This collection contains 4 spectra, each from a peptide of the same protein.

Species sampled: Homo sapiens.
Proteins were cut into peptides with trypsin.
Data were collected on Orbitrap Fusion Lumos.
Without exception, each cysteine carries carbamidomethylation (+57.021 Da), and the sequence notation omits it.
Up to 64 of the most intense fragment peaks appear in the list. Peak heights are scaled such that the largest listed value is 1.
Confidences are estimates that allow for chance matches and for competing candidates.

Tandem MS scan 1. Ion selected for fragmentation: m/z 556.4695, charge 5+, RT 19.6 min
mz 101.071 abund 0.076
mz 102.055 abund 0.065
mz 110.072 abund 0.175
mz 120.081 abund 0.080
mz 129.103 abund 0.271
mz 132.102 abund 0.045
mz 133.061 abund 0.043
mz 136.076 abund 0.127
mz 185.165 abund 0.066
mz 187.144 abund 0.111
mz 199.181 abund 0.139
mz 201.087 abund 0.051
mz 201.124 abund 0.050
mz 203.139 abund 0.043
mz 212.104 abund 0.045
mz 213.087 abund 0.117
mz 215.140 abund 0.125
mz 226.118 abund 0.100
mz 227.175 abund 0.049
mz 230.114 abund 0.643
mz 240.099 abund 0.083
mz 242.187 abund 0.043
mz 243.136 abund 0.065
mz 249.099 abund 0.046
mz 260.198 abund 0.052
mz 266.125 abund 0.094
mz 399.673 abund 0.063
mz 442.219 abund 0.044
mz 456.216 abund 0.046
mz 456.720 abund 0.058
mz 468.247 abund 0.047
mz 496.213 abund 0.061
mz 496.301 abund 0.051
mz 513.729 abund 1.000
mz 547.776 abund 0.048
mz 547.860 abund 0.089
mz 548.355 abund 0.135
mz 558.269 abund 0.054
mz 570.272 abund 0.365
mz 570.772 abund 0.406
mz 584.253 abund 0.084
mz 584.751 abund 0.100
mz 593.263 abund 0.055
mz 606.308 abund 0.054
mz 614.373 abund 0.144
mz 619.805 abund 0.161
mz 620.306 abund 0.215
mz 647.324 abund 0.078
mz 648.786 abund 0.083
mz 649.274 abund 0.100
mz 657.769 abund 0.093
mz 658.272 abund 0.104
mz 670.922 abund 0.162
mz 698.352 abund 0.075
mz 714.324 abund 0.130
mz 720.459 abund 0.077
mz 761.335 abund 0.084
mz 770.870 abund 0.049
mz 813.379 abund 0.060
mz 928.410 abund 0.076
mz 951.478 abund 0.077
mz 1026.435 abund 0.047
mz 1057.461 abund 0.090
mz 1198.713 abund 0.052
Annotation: 203.139: y2; 496.301: y4; 698.352: y6; 813.379: y7; 928.410: y8; 1057.461: y9; 593.263: y10++; 714.324: y12++; 770.870: y13++; 266.125: b2; 399.673: b8++; 456.216: b9++; 1026.435: b10; 513.729: b10++; 570.272: b11++; 619.805: b12++; 584.253: y10-H2O++; 584.751: y10-NH3++; 648.786: y11-H2O++; 649.274: y11-NH3++; 249.099: b2-NH3; 199.181: int II-CO; 215.140: int IE-CO; 227.175: int II; 243.136: int IE; 101.071: imm Q; 102.055: imm E; 110.072: imm H; 570.772: b11++ 13C; 620.306: b12++ 13C
Match: HQHGSHGGLDIVIIEQEDDSDRHLA, 0.99

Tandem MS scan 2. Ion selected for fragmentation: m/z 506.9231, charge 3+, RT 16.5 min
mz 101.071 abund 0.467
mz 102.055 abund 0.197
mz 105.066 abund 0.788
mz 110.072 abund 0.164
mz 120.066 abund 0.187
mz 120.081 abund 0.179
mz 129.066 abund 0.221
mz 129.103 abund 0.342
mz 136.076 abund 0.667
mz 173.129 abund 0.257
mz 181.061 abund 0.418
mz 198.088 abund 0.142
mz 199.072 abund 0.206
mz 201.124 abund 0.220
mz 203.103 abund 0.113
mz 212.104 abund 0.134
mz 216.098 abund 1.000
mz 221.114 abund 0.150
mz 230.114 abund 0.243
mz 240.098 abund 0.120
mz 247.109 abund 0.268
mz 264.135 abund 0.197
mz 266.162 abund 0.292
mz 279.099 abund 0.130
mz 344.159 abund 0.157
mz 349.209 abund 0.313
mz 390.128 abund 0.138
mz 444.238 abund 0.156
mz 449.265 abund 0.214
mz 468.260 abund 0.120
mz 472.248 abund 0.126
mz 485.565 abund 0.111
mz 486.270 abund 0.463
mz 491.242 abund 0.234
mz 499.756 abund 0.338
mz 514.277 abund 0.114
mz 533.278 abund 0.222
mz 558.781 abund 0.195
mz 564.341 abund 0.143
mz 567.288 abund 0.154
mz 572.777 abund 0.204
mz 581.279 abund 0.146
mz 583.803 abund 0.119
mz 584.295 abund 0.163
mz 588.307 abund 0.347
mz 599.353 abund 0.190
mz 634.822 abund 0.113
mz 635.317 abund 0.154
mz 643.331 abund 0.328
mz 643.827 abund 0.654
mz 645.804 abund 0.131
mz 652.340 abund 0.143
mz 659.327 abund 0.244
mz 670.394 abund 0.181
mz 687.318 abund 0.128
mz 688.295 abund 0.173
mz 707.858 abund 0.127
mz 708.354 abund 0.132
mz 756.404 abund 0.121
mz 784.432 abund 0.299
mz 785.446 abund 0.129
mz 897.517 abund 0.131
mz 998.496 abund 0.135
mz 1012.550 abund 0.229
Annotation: 120.066: y1; 221.114: y2; 349.209: y3; 486.270: y4; 599.353: y5; 670.394: y6; 784.432: y7; 897.517: y8; 449.265: y8++; 1012.550: y9; 588.307: y10++; 652.340: y11++; 216.098: b2; 344.159: b3; 102.055: y1-H2O; 203.103: y2-H2O; 468.260: y4-H2O; 643.331: y11-H2O++; 643.827: y11-NH3++; 707.858: y12-NH3++; 198.088: b2-H2O; 199.072: b2-NH3; 266.162: int HK; 279.099: int YD; 101.071: imm Q; 110.072: imm H; 136.076: imm Y; 708.354: y12-NH3++ 13C
Match: SQQYDLNALHKTT, 0.99

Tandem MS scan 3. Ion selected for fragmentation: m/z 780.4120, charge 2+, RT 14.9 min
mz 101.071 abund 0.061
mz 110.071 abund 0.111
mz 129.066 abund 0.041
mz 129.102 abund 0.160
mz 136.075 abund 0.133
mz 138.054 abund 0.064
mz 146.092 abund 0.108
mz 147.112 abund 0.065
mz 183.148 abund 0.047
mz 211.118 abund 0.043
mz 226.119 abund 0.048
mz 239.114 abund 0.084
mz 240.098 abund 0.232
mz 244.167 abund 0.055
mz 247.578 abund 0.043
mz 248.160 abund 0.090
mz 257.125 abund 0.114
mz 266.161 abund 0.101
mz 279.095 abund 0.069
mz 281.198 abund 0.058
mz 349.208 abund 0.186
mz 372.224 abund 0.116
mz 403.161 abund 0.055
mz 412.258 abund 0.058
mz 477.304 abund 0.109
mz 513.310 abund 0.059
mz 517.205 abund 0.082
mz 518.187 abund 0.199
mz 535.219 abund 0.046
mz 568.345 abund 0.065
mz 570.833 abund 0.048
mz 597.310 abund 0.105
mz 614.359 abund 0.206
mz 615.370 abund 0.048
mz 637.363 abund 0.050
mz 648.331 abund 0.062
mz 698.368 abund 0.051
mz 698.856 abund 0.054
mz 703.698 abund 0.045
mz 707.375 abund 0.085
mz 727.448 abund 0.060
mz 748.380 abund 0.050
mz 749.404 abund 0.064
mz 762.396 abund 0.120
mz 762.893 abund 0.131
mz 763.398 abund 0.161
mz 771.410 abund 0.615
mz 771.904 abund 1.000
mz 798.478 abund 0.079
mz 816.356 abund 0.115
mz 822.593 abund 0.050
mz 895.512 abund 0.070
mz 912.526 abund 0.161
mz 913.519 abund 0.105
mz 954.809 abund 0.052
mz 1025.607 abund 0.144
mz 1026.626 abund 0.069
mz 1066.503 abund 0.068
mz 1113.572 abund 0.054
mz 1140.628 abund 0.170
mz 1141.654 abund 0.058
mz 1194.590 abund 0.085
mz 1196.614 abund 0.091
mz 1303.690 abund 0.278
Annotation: 147.112: y1; 248.160: y2; 349.208: y3; 477.304: y4; 614.359: y5; 727.448: y6; 798.478: y7; 912.526: y8; 1025.607: y9; 513.310: y9++; 1140.628: y10; 570.833: y10++; 1303.690: y11; 257.125: b2; 535.219: b4; 129.102: y1-H2O; 895.512: y8-NH3; 707.375: y12-H2O++; 239.114: b2-H2O; 240.098: b2-NH3; 403.161: b3-NH3; 517.205: b4-H2O; 518.187: b4-NH3; 816.356: b7-NH3; 1066.503: b9-NH3; 1194.590: b10-NH3; 597.310: b10-H2O++; 648.331: b11-NH3++; 698.368: b12-H2O++; 698.856: b12-NH3++; 101.071: a1; 771.410: p-H2O++; 771.904: p-NH3++; 266.161: int HK; 279.095: int YD; 412.258: int LNAL; 110.071: imm H; 136.075: imm Y
Match: QQYDLNALHKTTK, 0.99

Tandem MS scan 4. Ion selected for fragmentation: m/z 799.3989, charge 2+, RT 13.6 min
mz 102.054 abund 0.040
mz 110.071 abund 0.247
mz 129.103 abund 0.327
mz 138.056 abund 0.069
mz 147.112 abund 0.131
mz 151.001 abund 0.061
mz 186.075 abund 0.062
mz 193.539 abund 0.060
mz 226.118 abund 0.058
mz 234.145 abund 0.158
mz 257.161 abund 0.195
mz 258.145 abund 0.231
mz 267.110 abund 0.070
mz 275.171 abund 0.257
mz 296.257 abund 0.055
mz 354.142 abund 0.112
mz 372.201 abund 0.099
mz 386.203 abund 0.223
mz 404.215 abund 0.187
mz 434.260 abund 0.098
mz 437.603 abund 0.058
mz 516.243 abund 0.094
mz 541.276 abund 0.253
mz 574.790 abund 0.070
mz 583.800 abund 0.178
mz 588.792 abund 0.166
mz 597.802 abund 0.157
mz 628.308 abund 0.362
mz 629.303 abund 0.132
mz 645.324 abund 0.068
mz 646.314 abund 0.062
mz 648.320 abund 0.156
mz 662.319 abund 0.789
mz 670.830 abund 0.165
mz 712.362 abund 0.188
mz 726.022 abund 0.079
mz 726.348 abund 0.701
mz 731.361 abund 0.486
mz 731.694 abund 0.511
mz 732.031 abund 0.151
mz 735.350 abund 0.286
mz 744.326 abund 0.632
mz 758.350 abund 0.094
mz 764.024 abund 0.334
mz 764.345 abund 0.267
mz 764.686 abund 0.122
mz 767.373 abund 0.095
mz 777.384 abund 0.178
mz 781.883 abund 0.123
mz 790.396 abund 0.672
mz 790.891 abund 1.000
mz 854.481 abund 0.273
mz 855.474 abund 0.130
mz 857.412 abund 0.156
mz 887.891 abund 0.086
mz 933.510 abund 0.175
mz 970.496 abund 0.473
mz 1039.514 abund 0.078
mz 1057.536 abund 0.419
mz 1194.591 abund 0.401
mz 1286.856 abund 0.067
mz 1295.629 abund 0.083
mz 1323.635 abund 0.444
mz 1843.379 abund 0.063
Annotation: 147.112: y1; 275.171: y2; 404.215: y3; 541.276: y4; 628.308: y5; 854.481: y7; 372.201: b3; 629.303: b5; 744.326: b6; 857.412: b7; 970.496: b8; 1057.536: b9; 1194.591: b10; 597.802: b10++; 1323.635: b11; 662.319: b11++; 726.348: b12++; 129.103: y1-H2O; 257.161: y2-H2O; 258.145: y2-NH3; 386.203: y3-H2O; 1039.514: b9-H2O; 588.792: b10-H2O++; 790.396: p-H2O++; 790.891: p-NH3++; 267.110: int HE; 354.142: int SHE; 102.054: imm E; 110.071: imm H
Match: TNREQDLLSHEQK, 0.99

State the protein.
Semenogelin-1 (SEMG1, P04279).

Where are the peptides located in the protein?
SQQYDLNALHKTT (82-94), QQYDLNALHKTTK (83-95), TNREQDLLSHEQK (411-423), HQHGSHGGLDIVIIEQEDDSDRHLA (426-450).

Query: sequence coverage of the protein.
They cover 11% of the protein, 52 of its 462 residues.